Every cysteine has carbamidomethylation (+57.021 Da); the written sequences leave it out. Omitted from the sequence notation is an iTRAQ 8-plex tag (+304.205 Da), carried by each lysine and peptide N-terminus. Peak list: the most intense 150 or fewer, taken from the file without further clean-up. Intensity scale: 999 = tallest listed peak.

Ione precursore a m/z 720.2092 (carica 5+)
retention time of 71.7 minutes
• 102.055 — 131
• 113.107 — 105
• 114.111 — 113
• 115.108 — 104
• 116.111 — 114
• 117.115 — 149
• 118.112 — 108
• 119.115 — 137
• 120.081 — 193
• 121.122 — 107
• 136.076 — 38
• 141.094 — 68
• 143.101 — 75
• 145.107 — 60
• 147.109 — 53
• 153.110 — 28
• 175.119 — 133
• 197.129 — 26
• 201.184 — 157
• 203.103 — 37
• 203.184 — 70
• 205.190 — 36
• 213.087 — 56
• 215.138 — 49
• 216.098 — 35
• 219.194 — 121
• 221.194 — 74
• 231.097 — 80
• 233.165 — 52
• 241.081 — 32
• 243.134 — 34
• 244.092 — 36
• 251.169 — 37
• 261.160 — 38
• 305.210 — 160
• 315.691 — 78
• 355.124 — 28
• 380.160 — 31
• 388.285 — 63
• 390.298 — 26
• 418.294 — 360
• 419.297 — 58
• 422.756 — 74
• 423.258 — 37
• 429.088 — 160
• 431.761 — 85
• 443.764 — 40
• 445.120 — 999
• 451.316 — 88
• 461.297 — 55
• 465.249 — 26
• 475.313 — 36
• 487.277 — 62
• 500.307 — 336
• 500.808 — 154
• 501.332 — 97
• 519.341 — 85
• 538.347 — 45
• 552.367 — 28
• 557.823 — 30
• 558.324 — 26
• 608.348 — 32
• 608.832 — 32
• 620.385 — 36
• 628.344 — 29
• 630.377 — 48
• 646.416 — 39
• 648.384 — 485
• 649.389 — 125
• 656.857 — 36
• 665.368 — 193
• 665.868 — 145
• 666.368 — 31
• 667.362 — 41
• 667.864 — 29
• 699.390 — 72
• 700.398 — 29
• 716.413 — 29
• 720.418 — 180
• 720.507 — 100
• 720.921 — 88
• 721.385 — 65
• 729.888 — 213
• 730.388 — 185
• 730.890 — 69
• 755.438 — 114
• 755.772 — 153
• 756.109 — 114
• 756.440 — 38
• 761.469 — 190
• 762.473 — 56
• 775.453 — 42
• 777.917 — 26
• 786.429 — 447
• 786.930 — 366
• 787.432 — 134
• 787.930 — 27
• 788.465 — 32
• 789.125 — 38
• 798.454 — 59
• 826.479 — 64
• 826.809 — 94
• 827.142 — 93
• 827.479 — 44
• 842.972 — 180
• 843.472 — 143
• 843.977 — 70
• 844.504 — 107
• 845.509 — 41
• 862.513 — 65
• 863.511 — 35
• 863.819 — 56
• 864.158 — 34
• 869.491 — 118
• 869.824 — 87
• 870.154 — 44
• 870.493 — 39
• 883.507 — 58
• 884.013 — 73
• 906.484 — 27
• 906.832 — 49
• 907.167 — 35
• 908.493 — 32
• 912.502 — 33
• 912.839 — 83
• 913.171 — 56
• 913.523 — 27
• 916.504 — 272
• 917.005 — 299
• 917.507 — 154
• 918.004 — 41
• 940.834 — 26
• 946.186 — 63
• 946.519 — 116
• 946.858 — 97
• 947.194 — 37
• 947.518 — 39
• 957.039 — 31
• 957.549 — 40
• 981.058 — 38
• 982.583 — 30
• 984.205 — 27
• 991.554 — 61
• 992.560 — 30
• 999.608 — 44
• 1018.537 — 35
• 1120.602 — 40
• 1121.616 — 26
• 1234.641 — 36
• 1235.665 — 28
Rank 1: ITELTEENVKFIIENTDLAVANSIRR (confidence 0.99)
Molecular formula: C144[13C]14H266N42[15N]2O50 | Precursor mass error: +1.7 ppm | Intensity explained: 71% | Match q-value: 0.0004
Peak annotations: 175.119 -> y1, 716.413 -> y6, 443.764 -> y8(2+), 999.608 -> y9, 500.307 -> y9(2+), 557.823 -> y10(2+), 608.348 -> y11(2+), 665.368 -> y12(2+), 729.888 -> y13(2+), 786.429 -> y14(2+), 842.972 -> y15(2+), 916.504 -> y16(2+), 755.438 -> y17(3+), 788.465 -> y18(3+), 826.479 -> y19(3+), 869.491 -> y20(3+), 912.502 -> y21(3+), 946.186 -> y22(3+), 418.294 -> b1, 519.341 -> b2, 648.384 -> b3, 761.469 -> b4, 862.513 -> b5, 991.554 -> b6, 1120.602 -> b7, 1234.641 -> b8, 883.507 -> b10(2+), 957.039 -> b11(2+), 628.344 -> y5-NH3, 699.390 -> y6-NH3, 798.454 -> y7-NH3, 982.583 -> y9-NH3, 656.857 -> y12-NH3(2+), 777.917 -> y14-NH3(2+), 501.332 -> b2-H2O, 630.377 -> b3-H2O, 844.504 -> b5-H2O, 390.298 -> a1, 620.385 -> a3, 197.129 -> internal-LT-H2O, 203.103 -> internal-TE-CO, 213.087 -> internal-TE-H2O, 215.138 -> internal-LT, 216.098 -> internal-NT, 231.097 -> internal-TE, 233.165 -> internal-FI-CO, 243.134 -> internal-EL, 244.092 -> internal-EN, 261.160 -> internal-FI, 646.416 -> internal-NVK, 775.453 -> internal-ENVK, 102.055 -> imm E, 305.210 -> whole tag, 113.107 -> reporter, 114.111 -> reporter, 115.108 -> reporter, 116.111 -> reporter, 117.115 -> reporter, 118.112 -> reporter, 119.115 -> reporter, 121.122 -> reporter, 419.297 -> b1 M+1, 500.808 -> y9(2+) M+1, 558.324 -> y10(2+) M+1, 649.389 -> b3 M+1, 665.868 -> y12(2+) M+1, 666.368 -> y12(2+) M+2, 700.398 -> y6-NH3 M+1, 730.388 -> y13(2+) M+1, 730.890 -> y13(2+) M+2, 755.772 -> y17(3+) M+1, 756.109 -> y17(3+) M+2, 756.440 -> y17(3+) M+3, 762.473 -> b4 M+1, 786.930 -> y14(2+) M+1, 787.432 -> y14(2+) M+2, 787.930 -> y14(2+) M+3, 826.809 -> y19(3+) M+1, 827.142 -> y19(3+) M+2, 827.479 -> y19(3+) M+3, 843.472 -> y15(2+) M+1, 843.977 -> y15(2+) M+2, 845.509 -> b5-H2O M+1, 863.511 -> b5 M+1, 869.824 -> y20(3+) M+1, 870.154 -> y20(3+) M+2, 870.493 -> y20(3+) M+3, 884.013 -> b10(2+) M+1, 912.839 -> y21(3+) M+1, 913.171 -> y21(3+) M+2, 917.005 -> y16(2+) M+1, 917.507 -> y16(2+) M+2, 918.004 -> y16(2+) M+3, 946.519 -> y22(3+) M+1, 946.858 -> y22(3+) M+2, 947.194 -> y22(3+) M+3, 957.549 -> b11(2+) M+1, 992.560 -> b6 M+1, 1121.616 -> b7 M+1

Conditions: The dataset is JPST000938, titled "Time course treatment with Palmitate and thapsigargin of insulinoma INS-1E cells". Sample organism: Rattus rattus. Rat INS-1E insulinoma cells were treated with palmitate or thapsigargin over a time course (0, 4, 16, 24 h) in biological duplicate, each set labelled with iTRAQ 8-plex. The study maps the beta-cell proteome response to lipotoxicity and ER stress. Experimental condition: material: INS-1E insulinoma cells; strain: INS-1E. Enzyme used for proteolysis: trypsin. Fragmentation: HCD; instrument: LTQ Orbitrap Velos.